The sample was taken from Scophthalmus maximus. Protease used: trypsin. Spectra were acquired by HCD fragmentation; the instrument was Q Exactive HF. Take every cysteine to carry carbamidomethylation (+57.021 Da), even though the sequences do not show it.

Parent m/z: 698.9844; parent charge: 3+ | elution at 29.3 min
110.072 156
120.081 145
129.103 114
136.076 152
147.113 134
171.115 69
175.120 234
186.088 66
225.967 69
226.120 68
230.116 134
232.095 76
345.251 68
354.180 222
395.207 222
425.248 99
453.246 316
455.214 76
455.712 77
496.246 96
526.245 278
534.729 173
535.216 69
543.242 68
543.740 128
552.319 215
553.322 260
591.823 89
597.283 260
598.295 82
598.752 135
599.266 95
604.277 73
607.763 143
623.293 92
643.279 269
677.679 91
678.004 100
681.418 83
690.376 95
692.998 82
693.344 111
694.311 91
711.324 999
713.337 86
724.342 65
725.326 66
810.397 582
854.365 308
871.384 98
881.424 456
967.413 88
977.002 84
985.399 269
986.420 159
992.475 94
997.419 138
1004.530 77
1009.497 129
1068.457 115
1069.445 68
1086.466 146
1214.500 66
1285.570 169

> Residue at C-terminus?
The residue is arginine (R).

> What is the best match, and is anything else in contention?
SGSIEHNEMTQAVNAMGYR 0.99

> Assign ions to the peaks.
110.072 (immonium H); 136.076 (immonium Y); 171.115 (int. AV); 175.120 (y(1)+); 186.088 (int. NA); 230.116 (int. TQ); 232.095 (b(3)+); 395.207 (y(3)+); 526.245 (y(4)+); 534.729 (b(10)-H2O++); 535.216 (b(10)-NH3++); 543.740 (b(10)++); 597.283 (y(5)+); 598.752 (b(11)-H2O++); 607.763 (b(11)++); 643.279 (b(12)++); 694.311 (y(6)-NH3+); 711.324 (y(6)+); 725.326 (b(7)+); 810.397 (y(7)+); 854.365 (b(8)+); 881.424 (y(8)+); 967.413 (y(17)-NH3++); 985.399 (b(9)+); 992.475 (y(9)-NH3+); 1009.497 (y(9)+); 1068.457 (b(10)-H2O+); 1069.445 (b(10)-NH3+); 1086.466 (b(10)+); 1214.500 (b(11)+); 1285.570 (b(12)+)

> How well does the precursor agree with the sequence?
The calculated m/z comes out at 698.9826, for an error of +2.6 ppm.

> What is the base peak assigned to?
The peak at m/z 711.324 belongs to y(6)+, i.e. the last 6 residues (NAMGYR), charge 1+.

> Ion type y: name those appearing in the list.
y1, y3, y4, y5, y6, y7, y8 and y9.